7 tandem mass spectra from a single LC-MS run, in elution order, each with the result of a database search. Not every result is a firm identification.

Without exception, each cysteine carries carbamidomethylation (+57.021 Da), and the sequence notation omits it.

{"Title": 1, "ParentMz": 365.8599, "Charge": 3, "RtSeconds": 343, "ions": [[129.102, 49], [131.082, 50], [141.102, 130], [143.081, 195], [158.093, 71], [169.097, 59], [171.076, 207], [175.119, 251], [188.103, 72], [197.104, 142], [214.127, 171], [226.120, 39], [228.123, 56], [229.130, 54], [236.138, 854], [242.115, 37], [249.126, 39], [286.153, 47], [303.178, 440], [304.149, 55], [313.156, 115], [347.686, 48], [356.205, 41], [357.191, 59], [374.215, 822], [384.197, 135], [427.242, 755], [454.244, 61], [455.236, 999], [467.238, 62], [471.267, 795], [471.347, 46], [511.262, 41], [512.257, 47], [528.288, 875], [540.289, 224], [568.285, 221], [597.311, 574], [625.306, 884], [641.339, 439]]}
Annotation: y1 at 175.119; y5 at 471.267; y5++ at 236.138; y6 at 528.288; b6 at 568.285; b7 at 625.306; b7++ at 313.156; y1-NH3 at 158.093; y2-NH3 at 229.130; y5-NH3 at 454.244; y6-NH3 at 511.262; b7-H2O++ at 304.149; a6 at 540.289; a7 at 597.311; internal PA-CO at 141.102; internal PA at 169.097; internal AGP at 226.120
Plausible peptides:
  EGAGPRGAGPAR (prob. 0.40)
  GRSGPPPGSQR (prob. 0.25)
  anything else (prob. 0.35)

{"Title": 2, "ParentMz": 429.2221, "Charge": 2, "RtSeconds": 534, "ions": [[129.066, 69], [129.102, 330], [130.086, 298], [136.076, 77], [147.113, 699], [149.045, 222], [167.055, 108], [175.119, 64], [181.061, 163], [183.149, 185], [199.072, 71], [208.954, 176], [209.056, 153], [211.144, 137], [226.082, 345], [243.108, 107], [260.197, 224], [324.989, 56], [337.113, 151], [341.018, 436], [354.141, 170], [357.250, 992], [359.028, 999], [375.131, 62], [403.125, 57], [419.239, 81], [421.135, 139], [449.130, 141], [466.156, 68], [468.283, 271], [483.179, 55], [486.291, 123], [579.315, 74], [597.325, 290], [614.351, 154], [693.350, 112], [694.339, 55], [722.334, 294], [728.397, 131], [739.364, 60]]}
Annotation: y1 at 147.113; y2 at 260.197; y3 at 357.250; y4 at 486.291; y5 at 614.351; y6 at 728.397; y1-H2O at 129.102; y1-NH3 at 130.086; y4-H2O at 468.283; y5-NH3 at 597.325; b2-H2O at 226.082; b3-H2O at 354.141; b4-H2O at 483.179; internal PL-CO at 183.149; internal PL at 211.144; internal NQ at 243.108
Plausible peptides:
  ENQEPLK (prob. 0.99)
Bonds covered: 6 of 6; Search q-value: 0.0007; Residues the ladder does not order: none

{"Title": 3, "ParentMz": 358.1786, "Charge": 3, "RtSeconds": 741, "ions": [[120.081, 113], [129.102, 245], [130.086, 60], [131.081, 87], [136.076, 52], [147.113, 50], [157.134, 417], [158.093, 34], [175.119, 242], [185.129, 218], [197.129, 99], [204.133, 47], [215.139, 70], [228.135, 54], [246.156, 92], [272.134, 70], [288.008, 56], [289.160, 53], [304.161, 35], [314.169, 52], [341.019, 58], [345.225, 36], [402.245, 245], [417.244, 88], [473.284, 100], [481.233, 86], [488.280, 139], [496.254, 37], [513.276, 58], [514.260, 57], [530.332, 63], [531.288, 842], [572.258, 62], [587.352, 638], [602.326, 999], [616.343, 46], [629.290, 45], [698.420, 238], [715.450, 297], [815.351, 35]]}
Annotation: y1 at 175.119; y2 at 304.161; y4 at 572.258; y1-NH3 at 158.093; a2 at 131.081
Plausible peptides:
  SALTQHMER (prob. 0.75)
  anything else (prob. 0.25)

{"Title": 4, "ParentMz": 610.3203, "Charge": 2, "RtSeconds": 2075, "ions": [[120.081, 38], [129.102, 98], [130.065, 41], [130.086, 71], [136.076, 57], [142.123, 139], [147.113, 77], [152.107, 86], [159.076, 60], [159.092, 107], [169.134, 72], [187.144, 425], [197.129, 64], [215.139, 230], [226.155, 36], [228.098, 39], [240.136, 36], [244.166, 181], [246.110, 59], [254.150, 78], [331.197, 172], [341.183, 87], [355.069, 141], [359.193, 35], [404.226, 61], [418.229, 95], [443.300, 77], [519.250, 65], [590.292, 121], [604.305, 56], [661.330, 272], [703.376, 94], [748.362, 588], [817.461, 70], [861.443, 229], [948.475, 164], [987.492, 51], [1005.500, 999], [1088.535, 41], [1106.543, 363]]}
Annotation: y1 at 147.113; y2 at 244.166; y3 at 331.197; y4 at 418.229; y5 at 604.305; y6 at 661.330; y7 at 748.362; y8 at 861.443; y9 at 948.475; y10 at 1005.500; y11 at 1106.543; b2 at 215.139; b4 at 359.193; y1-H2O at 129.102; y1-NH3 at 130.086; y2-H2O at 226.155; y10-H2O at 987.492; y11-H2O at 1088.535; b2-H2O at 197.129; b3-H2O at 254.150; b4-H2O at 341.183; a2 at 187.144; internal TG at 159.076; internal TGS-H2O at 228.098; internal TGS at 246.110; imm(W) at 159.092
Plausible peptides:
  LTGSLSGWSSPK (prob. 0.99)
Bonds covered: 11 of 11; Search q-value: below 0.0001; Residues the ladder does not order: none

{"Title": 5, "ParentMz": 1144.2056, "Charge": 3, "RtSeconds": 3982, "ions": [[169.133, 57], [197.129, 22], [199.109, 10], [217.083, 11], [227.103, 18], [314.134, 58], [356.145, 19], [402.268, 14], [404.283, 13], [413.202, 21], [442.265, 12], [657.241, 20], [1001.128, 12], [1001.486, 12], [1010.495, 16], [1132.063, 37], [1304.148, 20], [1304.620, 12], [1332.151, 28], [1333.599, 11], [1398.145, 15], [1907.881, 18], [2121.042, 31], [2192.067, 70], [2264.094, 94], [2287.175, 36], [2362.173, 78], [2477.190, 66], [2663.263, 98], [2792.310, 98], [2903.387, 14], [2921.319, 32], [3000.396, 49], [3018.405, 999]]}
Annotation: y10 at 1304.620; y17++ at 1010.495; y18 at 2121.042; y19 at 2192.067; y20++ at 1132.063; y21 at 2362.173; y22 at 2477.190; y24 at 2663.263; y24++ at 1332.151; y25 at 2792.310; y26 at 2921.319; y27 at 3018.405; b2 at 217.083; b3 at 314.134; b4 at 413.202; y17-H2O++ at 1001.486; y27-H2O at 3000.396; internal PV-CO at 169.133; internal PV at 197.129; internal PE-CO at 199.109; internal PE at 227.103; internal PEE at 356.145; internal PEEGED at 657.241
Plausible peptides:
  TDPVPEEGEDVAATISATETLSEEEQEELRR (prob. 0.90)
Bonds covered: 13 of 30; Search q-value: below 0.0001; Residues the ladder does not order: T1-D2, G8-E9, I15-L21, S22-R31

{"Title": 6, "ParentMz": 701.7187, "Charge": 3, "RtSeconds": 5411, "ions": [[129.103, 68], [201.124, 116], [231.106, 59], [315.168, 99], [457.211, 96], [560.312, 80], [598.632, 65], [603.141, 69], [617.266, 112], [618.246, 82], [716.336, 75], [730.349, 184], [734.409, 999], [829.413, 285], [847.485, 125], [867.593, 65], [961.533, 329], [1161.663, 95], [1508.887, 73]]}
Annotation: y6 at 734.409; y7 at 847.485; y8 at 961.533; y10 at 1161.663; b5 at 617.266; b6 at 730.349; b7 at 829.413; y1-H2O at 129.103; internal IS at 201.124; internal SLN at 315.168
Plausible peptides:
  ICEVDLVISLNIPFETLK (prob. 0.90)
Bonds covered: 7 of 17; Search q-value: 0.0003; Residues the ladder does not order: I1-D5, S9-L10, P13-K18

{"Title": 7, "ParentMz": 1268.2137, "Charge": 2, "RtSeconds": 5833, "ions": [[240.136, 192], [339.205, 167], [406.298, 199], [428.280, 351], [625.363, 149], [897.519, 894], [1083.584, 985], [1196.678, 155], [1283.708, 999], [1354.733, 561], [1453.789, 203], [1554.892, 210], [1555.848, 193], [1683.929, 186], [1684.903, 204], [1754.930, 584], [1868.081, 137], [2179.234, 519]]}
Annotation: y8 at 897.519; y9 at 1083.584; y10 at 1196.678; y11 at 1283.708; y12 at 1354.733; y13 at 1453.789; y14 at 1554.892; y15 at 1683.929; y16 at 1754.930; y20 at 2179.234; b3-H2O at 240.136; b4-H2O at 339.205
Plausible peptides:
  AVSVPLTLAETVASLWPALQELAR (prob. 0.90)
Bonds covered: 10 of 23; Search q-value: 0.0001; Residues the ladder does not order: A1-V4, P5-L8, P17-R24

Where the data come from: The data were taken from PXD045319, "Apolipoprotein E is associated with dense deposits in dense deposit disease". The sample is from Homo sapiens. Proteins were digested with trypsin.